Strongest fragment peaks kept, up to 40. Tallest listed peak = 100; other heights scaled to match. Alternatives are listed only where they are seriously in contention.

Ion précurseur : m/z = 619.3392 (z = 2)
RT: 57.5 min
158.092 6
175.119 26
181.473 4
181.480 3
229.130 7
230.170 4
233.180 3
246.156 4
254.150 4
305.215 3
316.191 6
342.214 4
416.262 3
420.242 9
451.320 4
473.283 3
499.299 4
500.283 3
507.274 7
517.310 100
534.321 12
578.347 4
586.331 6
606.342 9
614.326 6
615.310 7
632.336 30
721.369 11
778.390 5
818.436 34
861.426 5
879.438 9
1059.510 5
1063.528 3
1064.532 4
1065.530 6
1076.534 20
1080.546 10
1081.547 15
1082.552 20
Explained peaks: [(158.09, "y1-NH3"), (175.12, "y1"), (229.13, "y2-NH3"), (246.16, "y2"), (305.22, "intact tag"), (342.21, "y3-NH3"), (420.24, "b1"), (499.30, "y5-H2O"), (500.28, "y5-NH3"), (507.27, "b2"), (517.31, "y5"), (578.35, "a3"), (606.34, "b3"), (614.33, "y6-H2O"), (615.31, "y6-NH3"), (632.34, "y6"), (721.37, "b4"), (778.39, "b5"), (818.44, "y8"), (861.43, "b6-H2O"), (879.44, "b6")]
Best candidate: (tmtpro)-DSVN(deam)GTLAR, secure, 99%
Modified residues: a TMTpro tag on the N-terminus and deamidation on N4
Monoisotopic mass: 1236.6635 Da
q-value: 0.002
Protein match: IQ motif and SEC7 domain-containing protein 2 (Iqsec2, Q5DU25)
Organism: Mus musculus
Observed mass: 1236.664 Da

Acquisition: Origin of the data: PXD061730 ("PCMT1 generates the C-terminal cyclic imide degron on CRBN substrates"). The study covers Homo sapiens and Mus musculus. Sample details: run type: fraction series; material: hippocampus; tmt channels: wild type and Crbn knockout mice (4 each); fraction: 7. The proteins had been digested by trypsin. How were the spectra acquired? On Orbitrap Eclipse, using HCD.